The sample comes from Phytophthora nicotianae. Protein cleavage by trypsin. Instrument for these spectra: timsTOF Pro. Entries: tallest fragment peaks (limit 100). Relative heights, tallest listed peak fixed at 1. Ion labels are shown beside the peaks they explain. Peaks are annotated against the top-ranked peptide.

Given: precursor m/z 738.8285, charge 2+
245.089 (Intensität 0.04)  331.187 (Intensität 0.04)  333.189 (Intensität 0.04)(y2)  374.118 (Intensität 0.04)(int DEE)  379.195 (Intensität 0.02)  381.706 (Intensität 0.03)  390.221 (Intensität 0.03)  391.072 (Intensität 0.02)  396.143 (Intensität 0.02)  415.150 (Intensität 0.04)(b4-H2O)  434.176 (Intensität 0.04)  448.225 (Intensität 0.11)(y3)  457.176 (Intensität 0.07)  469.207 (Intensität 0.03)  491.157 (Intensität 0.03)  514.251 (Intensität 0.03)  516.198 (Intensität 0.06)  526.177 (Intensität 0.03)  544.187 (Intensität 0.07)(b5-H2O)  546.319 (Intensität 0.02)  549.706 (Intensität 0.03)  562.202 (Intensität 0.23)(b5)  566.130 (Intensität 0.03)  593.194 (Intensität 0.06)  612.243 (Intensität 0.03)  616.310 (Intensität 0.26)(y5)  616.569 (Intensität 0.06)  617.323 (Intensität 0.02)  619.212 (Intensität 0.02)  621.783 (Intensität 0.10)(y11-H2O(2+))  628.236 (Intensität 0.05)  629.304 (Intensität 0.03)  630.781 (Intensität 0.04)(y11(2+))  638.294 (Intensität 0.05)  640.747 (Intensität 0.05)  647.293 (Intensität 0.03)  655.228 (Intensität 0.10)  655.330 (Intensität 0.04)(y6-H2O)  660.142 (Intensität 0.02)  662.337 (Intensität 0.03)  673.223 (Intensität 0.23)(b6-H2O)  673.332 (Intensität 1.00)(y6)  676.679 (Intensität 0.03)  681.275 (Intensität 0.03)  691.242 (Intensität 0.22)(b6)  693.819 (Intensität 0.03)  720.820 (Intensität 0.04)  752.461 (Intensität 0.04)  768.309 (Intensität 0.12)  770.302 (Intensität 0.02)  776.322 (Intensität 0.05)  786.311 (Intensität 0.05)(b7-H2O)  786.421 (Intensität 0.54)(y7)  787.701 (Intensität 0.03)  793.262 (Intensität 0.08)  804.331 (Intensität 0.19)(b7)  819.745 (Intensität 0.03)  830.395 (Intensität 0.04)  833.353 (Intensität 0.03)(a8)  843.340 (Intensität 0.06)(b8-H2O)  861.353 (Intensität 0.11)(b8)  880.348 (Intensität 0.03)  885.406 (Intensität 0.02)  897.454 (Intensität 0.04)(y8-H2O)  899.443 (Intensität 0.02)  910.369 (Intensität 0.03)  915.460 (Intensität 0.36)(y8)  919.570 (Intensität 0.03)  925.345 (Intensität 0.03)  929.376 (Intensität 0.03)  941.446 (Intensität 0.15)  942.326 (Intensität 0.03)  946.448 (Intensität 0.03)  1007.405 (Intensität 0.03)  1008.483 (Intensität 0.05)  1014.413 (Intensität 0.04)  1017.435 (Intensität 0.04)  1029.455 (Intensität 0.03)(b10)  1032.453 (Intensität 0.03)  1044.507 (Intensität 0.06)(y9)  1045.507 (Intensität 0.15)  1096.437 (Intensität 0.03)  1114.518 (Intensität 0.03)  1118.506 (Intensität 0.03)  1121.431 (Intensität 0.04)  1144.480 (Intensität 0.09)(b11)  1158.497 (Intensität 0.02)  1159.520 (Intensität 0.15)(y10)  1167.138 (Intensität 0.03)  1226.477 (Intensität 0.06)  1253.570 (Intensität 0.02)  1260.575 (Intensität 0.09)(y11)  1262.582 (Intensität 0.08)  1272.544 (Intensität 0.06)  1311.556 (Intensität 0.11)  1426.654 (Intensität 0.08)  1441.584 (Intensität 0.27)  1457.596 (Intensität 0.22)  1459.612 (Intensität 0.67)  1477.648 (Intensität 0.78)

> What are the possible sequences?
- ESTDEELGPADWK 99%

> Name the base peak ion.
mz=673.332; ion=y6; description=the last 6 residues (GPADWK), charge 1+